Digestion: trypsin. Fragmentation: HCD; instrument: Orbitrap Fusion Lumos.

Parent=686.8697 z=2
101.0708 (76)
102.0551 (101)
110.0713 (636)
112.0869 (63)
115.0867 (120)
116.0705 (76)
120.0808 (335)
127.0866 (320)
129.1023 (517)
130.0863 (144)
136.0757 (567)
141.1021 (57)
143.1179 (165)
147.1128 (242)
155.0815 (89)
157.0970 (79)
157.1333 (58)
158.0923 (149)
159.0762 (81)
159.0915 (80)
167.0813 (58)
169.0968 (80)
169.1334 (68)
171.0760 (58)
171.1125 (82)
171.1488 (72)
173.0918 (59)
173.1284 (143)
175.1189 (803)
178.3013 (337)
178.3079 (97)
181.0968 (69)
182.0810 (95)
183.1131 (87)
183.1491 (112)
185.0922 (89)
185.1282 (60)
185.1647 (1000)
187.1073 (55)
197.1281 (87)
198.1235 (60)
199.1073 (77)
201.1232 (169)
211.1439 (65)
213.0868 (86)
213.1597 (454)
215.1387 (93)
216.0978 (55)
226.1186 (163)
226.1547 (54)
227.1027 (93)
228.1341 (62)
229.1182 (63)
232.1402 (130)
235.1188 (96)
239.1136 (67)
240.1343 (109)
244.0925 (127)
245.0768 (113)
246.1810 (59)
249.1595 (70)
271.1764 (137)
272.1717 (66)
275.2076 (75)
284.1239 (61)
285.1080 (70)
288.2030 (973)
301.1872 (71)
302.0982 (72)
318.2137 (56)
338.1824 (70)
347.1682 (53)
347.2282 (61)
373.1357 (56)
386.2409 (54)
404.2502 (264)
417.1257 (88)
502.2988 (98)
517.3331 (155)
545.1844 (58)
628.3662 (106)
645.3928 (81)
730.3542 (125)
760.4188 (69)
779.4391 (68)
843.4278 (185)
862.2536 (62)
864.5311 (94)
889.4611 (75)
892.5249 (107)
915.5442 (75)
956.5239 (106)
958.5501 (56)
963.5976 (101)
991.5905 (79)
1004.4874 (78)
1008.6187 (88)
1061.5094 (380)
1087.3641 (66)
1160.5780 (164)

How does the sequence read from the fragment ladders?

A precursor at m/z 686.8697 with charge 2+ means a neutral mass of 1371.725 Da.

The y series goes from the C-terminus, and its starting value is water plus a proton (19.018):
y1 147.1128: +128.0950 = K
y2 246.1810: +99.0682 = V
y3 347.2282: +101.0472 = T
y4 404.2502: +57.0220 = G
y5 517.3331: +113.0829 = L/I
y6 645.3928: +128.0597 = Q
y7 760.4188: +115.0260 = D
y8 889.4611: +129.0423 = E
y9 1004.4874: +115.0263 = D
y10 1061.5094: +57.0220 = G
y11 1160.5780: +99.0686 = V
How far from the last y ion to MH+? 212.15 = maybe L/I + V; order not shown

So far the sequence reads <212.15>VGDEDQLGTVK, with masses in place of the unread parts. Each L may be isoleucine.

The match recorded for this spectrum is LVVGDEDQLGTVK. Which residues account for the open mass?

212.15: LV, 212.152 by calculation
Whole peptide: calculated 1371.725 Da, measured 1371.725.

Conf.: firm, 99%
Identified fragments: {"147.1128": "y1", "246.1810": "y2", "347.2282": "y3", "404.2502": "y4", "517.3331": "y5", "645.3928": "y6", "760.4188": "y7", "889.4611": "y8", "1004.4874": "y9", "1061.5094": "y10", "1160.5780": "y11", "213.1597": "b2", "129.1023": "y1-H2O", "130.0863": "y1-NH3", "386.2409": "y4-H2O", "628.3662": "y6-NH3", "185.1647": "a2", "302.0982": "GDE internal", "373.1357": "EDQ internal", "417.1257": "GDED internal", "101.0708": "immonium Q", "102.0551": "immonium E"}